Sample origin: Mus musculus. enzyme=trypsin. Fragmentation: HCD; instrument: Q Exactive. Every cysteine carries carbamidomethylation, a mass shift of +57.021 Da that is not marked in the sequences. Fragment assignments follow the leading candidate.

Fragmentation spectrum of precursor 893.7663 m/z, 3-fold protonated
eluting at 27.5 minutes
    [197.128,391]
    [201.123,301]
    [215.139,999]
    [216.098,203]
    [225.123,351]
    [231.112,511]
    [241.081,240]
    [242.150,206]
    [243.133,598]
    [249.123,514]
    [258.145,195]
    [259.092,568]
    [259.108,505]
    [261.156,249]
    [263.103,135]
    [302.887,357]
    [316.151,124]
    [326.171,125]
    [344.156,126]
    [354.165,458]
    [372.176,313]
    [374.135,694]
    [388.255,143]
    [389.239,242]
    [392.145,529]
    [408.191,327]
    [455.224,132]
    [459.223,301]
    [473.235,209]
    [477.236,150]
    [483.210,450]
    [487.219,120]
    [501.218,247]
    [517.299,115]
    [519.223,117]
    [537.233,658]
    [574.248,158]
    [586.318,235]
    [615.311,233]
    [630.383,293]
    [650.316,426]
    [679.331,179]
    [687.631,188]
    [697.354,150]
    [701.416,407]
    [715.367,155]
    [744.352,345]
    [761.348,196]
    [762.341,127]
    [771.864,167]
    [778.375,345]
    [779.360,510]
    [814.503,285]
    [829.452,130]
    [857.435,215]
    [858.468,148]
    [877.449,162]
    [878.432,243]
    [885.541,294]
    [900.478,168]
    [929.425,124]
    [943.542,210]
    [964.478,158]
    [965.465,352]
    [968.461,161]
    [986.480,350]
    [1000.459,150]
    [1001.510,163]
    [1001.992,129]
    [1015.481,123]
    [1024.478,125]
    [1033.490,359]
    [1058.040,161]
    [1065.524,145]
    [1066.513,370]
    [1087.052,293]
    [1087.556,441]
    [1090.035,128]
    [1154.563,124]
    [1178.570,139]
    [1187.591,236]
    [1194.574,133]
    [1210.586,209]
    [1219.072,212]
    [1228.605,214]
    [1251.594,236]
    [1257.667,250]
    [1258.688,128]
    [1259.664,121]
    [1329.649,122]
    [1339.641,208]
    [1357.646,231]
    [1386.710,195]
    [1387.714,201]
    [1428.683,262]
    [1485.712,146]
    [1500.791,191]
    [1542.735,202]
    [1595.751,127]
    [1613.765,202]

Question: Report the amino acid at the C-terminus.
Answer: Lysine [K].

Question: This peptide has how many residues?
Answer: Residue count: 24.

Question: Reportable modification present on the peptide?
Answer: Yes, as follows: deamidation on Q19 and oxidation on M22.

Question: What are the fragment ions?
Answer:
y2	261.156
y3	408.191
y4	537.233
y5	650.316
y6	779.360
y7	878.432
y8	965.465
y9	1066.513
y11	1194.574
y12	1251.594
y19++	1033.490
y20++	1090.035
y21++	1154.563
y22++	1219.072
b2	243.133
b3	372.176
b4	501.218
b8	986.480
b10	1228.605
b11	1357.646
b11++	679.331
b12	1428.683
b13	1485.712
b14	1542.735
b14++	771.864
b15	1613.765
b19++	1015.481
y4-CH4SO	473.235
y4-H2O	519.223
y5-CH4SO	586.318
y6-CH4SO	715.367
y6-H2O	761.348
y6-NH3	762.341
y12-CH4SO	1187.591
y19-H2O++	1024.478
b2-H2O	225.123
b3-H2O	354.165
b4-H2O	483.210
b8-H2O	968.461
b10-H2O	1210.586
b11-H2O	1339.641
b15-H2O	1595.751
a2	215.139
a11	1329.649
IS internal	201.123
EE-H2O internal	241.081
EE internal	259.092
SVQ(+0.98) internal	316.151

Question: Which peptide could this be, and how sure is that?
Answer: ELEEISERLEEAGGATSVQ(+0.98)IEM(+15.99)NK (0.90)

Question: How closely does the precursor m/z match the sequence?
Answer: Calculation gives m/z 893.7604, hence an error of +6.6 ppm.